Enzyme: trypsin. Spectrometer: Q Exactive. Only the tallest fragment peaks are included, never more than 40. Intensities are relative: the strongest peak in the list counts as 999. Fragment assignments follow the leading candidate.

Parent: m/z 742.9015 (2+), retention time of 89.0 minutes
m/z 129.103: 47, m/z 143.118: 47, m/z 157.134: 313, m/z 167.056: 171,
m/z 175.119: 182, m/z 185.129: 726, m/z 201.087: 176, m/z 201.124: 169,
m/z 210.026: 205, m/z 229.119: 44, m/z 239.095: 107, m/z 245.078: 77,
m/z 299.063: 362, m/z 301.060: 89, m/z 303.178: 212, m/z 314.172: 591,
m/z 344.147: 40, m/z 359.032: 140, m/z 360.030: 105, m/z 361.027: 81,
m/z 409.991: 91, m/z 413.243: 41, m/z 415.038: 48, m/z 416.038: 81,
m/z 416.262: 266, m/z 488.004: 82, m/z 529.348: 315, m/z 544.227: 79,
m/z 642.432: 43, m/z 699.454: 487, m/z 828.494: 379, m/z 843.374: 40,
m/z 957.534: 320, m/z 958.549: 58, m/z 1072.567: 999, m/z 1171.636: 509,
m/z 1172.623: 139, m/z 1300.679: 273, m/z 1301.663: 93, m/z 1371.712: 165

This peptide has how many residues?
13 residues long.

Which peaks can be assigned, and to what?
a(2) at 157.134, y(1) at 175.119, b(2) at 185.129, internal AE at 201.087, internal EV-CO at 201.124, internal EV at 229.119, internal DE at 245.078, y(2) at 303.178, b(3) at 314.172, internal EVD at 344.147, b(4) at 413.243, y(3) at 416.262, y(4) at 529.348, y(5) at 642.432, y(6) at 699.454, y(7) at 828.494, b(8) at 843.374, y(8) at 957.534, y(9) at 1072.567, y(10) at 1171.636, y(11) at 1300.679, y(12) at 1371.712

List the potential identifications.
* IAEVDEEGILIQR	99%

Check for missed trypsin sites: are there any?
None.

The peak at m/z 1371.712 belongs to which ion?
The ion y(12) gives the peak at m/z 1371.712; it corresponds to the last 12 residues (AEVDEEGILIQR), charge 1+.

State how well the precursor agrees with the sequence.
With a calculated m/z of 742.9014, the error comes to +0.2 ppm.

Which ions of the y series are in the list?
y1, y2, y3, y4, y5, y6, y7, y8, y9, y10, y11 and y12.